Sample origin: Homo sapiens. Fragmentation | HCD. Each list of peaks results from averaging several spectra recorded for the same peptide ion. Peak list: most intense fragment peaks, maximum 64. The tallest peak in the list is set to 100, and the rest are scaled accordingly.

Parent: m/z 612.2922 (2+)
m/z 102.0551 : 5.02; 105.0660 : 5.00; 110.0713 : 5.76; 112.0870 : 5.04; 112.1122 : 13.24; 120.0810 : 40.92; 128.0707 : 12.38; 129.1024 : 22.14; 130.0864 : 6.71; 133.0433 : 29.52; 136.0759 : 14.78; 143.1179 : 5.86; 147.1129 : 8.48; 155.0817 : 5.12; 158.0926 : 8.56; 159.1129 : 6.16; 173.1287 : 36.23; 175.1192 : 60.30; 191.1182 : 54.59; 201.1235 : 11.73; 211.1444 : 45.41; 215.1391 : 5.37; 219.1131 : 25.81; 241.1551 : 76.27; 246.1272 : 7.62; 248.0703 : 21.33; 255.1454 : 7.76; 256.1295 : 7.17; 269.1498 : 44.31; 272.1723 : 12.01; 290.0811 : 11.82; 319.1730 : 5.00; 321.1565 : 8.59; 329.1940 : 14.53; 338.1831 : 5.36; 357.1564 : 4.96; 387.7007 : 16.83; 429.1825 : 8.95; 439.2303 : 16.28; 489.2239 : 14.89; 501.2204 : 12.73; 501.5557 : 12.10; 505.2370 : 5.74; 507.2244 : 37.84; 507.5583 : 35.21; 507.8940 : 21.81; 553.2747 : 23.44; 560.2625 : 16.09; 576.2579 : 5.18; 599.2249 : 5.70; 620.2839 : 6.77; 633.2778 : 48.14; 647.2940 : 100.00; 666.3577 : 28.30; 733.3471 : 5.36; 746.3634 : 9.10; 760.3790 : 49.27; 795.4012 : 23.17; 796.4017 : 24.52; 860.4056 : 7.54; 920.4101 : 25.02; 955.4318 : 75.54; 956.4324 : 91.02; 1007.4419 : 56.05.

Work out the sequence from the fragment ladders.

The precursor's neutral mass is 1222.570 Da, given m/z 612.2922 and charge 2+.

y series | from C-terminus | start H2O + H+ (19.018):
y1 175.1192: +156.1014 = R
y2 272.1723: +97.0531 = P
y3 329.1940: +57.0217 = G
y(n) 489.2239: +160.0299 = a gap that fits C + G (order open)
y(n) 560.2625: +71.0386 = A
y(n) 647.2940: +87.0315 = S
y(n) 760.3790: +113.0850 = L/I
y(n) 920.4101: +160.0311 = a gap that fits C + G (order open)
Beyond the last y ion, up to the whole peptide (MH+): 303.17 = a gap that fits F + R (order open)

These singly charged ions give only part of the sequence: <303.17><160.0311>LSA<160.0299>GPR. L stands for leucine or isoleucine, which have the same mass.

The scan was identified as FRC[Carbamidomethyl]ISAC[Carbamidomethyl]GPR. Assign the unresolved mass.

FR accounts for the 303.17 gap (calc. 303.170).
C[Carbamidomethyl] accounts for the 160.0311 gap (calc. 160.031).
C[Carbamidomethyl] accounts for the 160.0299 gap (calc. 160.031).
Peptide mass: 1222.570 Da (calculated).

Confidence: 99%
Annotation: 112.0870: Imm-R-NH3, 120.0810: Imm-F, 133.0433: Imm-C(cam), 158.0926: y1-NH3, 175.1192: y1, 255.1454: y2-NH3, 272.1723: y2, 329.1940: y3, 489.2239: y4, 560.2625: y5, 647.2940: y6, 760.3790: y7, 920.4101: y8